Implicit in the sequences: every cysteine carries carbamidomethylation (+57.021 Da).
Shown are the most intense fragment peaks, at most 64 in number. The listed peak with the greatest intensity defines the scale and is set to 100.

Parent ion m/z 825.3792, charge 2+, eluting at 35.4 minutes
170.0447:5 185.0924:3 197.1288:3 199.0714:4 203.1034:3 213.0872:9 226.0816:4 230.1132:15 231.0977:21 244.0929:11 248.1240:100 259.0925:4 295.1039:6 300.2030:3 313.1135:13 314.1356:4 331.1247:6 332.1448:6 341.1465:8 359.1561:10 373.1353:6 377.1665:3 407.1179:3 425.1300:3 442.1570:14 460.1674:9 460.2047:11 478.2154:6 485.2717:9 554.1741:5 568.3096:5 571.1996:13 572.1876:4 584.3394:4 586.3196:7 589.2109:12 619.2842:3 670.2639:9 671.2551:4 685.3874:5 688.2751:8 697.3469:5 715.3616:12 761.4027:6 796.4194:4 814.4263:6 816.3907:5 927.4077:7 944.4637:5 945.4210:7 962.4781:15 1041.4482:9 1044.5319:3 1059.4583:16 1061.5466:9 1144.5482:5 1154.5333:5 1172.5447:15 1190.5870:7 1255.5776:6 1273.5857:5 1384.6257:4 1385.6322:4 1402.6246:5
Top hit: ESNEEVKENITETQ
Reliability: very strong
Mods: none | Calculated monoisotopic mass: 1648.7428 Da | Bonds covered: 9 of 13 | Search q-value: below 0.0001
Matched peaks:
199.0714: b2-H2O
226.0816: NE-H2O internal
230.1132: y2-H2O
231.0977: y2-NH3
244.0929: NE internal
248.1240: y2
259.0925: EE internal
313.1135: b3-H2O
314.1356: TET-H2O internal
331.1247: b3
332.1448: TET internal
359.1561: y3-H2O
373.1353: NEE internal
377.1665: y3
442.1570: b4-H2O
460.1674: b4
460.2047: y4-H2O
478.2154: y4
485.2717: KENI internal
571.1996: b5-H2O
572.1876: b5-NH3
589.2109: b5
670.2639: b6-H2O
671.2551: b6-NH3
688.2751: b6
927.4077: b8-H2O
944.4637: y8-H2O
945.4210: b8
962.4781: y8
1041.4482: b9-H2O
1044.5319: y9-NH3
1059.4583: b9
1061.5466: y9
1144.5482: a10
1154.5333: b10-H2O
1172.5447: b10
1190.5870: y10
1255.5776: b11-H2O
1273.5857: b11
1384.6257: b12-H2O
1385.6322: b12-H2O isotope
1402.6246: b12

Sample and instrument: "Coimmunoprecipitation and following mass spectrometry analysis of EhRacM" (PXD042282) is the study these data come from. This one is from Entamoeba histolytica HM-1:IMSS. Experimental condition: strain: HM-1:IMSS; material: trophozoites; genotype: empty vector (pEhEx-HA mock); treatment: DSP crosslinking; medium: BIS medium; extract: anti-HA co-immunoprecipitation eluate. Proteolysis was carried out with trypsin. Data were collected on Orbitrap Fusion Lumos.